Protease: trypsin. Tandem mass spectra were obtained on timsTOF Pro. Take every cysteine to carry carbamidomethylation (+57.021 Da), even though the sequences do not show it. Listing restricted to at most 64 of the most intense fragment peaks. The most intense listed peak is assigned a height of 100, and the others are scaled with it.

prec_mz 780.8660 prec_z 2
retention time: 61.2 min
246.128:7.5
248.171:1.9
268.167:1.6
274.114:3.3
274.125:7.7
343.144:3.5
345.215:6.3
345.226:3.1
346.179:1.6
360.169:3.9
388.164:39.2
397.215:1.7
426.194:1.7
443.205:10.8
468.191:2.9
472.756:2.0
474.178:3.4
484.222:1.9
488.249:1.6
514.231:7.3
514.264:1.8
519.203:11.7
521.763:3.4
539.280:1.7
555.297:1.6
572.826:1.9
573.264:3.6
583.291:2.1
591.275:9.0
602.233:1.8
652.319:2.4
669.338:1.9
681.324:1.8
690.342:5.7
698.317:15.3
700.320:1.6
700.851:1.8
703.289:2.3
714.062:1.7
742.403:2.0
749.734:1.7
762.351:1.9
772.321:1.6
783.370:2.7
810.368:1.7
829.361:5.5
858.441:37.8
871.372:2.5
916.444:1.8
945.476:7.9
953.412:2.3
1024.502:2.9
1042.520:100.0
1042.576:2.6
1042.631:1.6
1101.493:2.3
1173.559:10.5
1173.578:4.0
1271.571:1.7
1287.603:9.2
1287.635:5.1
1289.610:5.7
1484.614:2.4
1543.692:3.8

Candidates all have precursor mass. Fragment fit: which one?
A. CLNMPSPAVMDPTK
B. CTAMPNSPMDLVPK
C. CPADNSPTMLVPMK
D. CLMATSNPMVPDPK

Choose A, CLNMPSPAVMDPTK.

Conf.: 99%
Marked peaks: 246.128 -> a2 | 268.167 -> internal PAV | 274.125 -> b2 | 343.144 -> internal NMP | 345.215 -> y3 | 360.169 -> a3 | 388.164 -> b3 | 443.205 -> y4-NH3 | 514.231 -> internal PAVMD | 519.203 -> b4 | 521.763 -> y10++ | 573.264 -> y5-H2O | 583.291 -> internal PSPAVM | 591.275 -> y5 | 690.342 -> y6 | 700.851 -> y13++ | 703.289 -> b6 | 858.441 -> y8 | 871.372 -> b8 | 945.476 -> y9 | 953.412 -> b9-NH3 | 1024.502 -> y10-H2O | 1042.520 -> y10 | 1101.493 -> b10 | 1173.559 -> y11 | 1287.603 -> y12